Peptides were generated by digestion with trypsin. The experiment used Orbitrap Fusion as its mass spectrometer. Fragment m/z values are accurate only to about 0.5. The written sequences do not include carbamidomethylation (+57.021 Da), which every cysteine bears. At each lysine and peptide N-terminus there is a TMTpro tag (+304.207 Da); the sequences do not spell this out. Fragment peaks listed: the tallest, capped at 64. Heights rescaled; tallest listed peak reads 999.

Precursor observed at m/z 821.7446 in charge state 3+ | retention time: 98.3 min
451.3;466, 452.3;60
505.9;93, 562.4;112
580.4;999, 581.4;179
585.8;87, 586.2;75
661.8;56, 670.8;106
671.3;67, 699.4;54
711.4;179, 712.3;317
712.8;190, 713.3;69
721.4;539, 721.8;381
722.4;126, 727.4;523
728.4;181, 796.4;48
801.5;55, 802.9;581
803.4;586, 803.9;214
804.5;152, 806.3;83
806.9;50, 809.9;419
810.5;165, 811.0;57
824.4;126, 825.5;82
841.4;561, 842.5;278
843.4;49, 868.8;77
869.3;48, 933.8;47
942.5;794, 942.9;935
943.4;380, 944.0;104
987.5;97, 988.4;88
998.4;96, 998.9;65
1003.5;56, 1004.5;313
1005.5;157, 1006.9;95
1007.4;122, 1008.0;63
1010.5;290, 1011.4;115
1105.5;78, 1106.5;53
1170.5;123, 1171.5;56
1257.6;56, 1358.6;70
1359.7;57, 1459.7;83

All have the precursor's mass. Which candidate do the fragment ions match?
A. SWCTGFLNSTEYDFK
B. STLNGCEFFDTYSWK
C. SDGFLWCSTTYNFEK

(C)
Count the b and y ions that match: 5 for A, 4 for B and 13 for C.

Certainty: 99%
Fragment ions: {"y1+": 451.3, "y1+ 13C": 452.3, "b6++": 505.9, "y2-H2O+": 562.4, "y2+": 580.4, "y2+ 13C": 581.4, "b7++": 585.8, "b9-H2O++": 670.8, "b4+": 711.4, "b10-H2O++": 721.4, "y3+": 727.4, "y3+ 13C": 728.4, "a5+": 796.4, "b11-H2O++": 802.9, "b5+": 824.4, "b5+ 13C": 825.5, "y4+": 841.4, "y4+ 13C": 842.5, "b12++": 868.8, "b13++": 942.9, "y5-NH3+": 987.5, "b14-H2O++ or b14-NH3++": 998.4, "y5+": 1004.5, "y5+ 13C": 1005.5, "b14++": 1007.4, "b6+": 1010.5, "b6+ 13C": 1011.4, "y6+": 1105.5, "y6+ 13C": 1106.5, "b7+": 1170.5, "b7+ 13C": 1171.5, "b8+": 1257.6, "b9+": 1358.6, "b9+ 13C": 1359.7, "b10+": 1459.7}